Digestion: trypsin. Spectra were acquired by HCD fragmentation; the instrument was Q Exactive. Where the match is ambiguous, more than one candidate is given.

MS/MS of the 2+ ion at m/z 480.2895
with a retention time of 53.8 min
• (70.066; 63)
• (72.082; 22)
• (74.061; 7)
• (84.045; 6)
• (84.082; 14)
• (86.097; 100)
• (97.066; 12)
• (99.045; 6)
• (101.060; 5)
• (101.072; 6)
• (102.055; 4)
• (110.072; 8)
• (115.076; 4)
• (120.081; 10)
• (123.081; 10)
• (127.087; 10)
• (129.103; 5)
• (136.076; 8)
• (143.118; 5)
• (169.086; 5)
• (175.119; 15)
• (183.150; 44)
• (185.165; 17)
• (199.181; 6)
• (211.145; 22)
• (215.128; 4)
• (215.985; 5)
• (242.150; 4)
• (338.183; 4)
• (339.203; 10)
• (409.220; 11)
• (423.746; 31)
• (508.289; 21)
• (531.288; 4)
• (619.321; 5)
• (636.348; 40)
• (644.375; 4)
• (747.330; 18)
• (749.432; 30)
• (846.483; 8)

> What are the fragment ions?
175.12,y1 +R
338.18,y2 +Y
409.22,y3 +A
508.29,y4 +V
636.35,y5 +Q
749.43,y6 +L
846.48,y7 +P
423.75,y7 2+
211.15,b2 +LP
619.32,y5-NH3
183.15,a2
242.15,int(LQ)
339.20,int(PLQ)
70.07,imm P
72.08,imm V
84.05,imm Q-NH3
86.10,imm L/I
101.07,imm Q
136.08,imm Y

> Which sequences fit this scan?
1. LPLQVAYR (almost certain)

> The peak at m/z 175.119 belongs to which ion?
The peak at m/z 175.119 is assigned to y1, which represents the last residue (R), charge 1+.

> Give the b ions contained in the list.
b2.